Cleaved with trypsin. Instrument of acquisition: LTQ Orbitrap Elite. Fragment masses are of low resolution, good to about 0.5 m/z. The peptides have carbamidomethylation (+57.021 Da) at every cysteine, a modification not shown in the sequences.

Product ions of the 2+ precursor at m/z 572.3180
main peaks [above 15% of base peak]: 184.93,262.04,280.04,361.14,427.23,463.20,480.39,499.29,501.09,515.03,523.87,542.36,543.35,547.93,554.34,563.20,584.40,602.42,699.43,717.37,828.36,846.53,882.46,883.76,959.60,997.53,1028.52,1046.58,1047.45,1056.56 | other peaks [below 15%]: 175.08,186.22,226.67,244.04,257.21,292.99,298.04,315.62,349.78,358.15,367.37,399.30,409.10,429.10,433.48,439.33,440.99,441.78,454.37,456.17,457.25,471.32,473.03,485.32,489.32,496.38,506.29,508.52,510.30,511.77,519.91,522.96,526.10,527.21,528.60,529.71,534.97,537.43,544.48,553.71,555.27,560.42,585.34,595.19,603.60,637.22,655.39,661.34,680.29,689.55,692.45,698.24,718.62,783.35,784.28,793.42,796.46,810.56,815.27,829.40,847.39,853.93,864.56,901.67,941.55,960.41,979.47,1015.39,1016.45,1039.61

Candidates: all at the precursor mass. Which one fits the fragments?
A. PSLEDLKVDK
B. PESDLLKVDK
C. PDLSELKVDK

A, that is, PSLEDLKVDK.

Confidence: secure
Annotation:
959.60 y(8)
563.20 parent-H2O(2+)
846.53 y(7)
523.87 y(9)(2+)
717.37 y(6)
882.46 b(8)
480.39 y(8)(2+)
542.36 b(5)
997.53 b(9)
602.42 y(5)
427.23 b(4)
280.04 b(3)-H2O
1046.58 y(9)
184.93 b(2)
262.04 y(2)
584.40 y(5)-H2O
1047.45 y(9)+i
1028.52 y(9)-H2O
543.35 b(5)+i
361.14 y(3)
699.43 y(6)-H2O
783.35 b(7)
409.10 b(4)-H2O
471.32 y(4)-H2O or y(8)-H2O(2+)
960.41 y(8)+i
489.32 y(4)
864.56 b(8)-H2O
399.30 a(4)
298.04 b(3)
784.28 b(7)+i
244.04 y(2)-H2O
979.47 b(9)-H2O
637.22 b(6)-H2O
847.39 y(7)+i
941.55 y(8)-H2O
655.39 b(6)
603.60 y(5)+i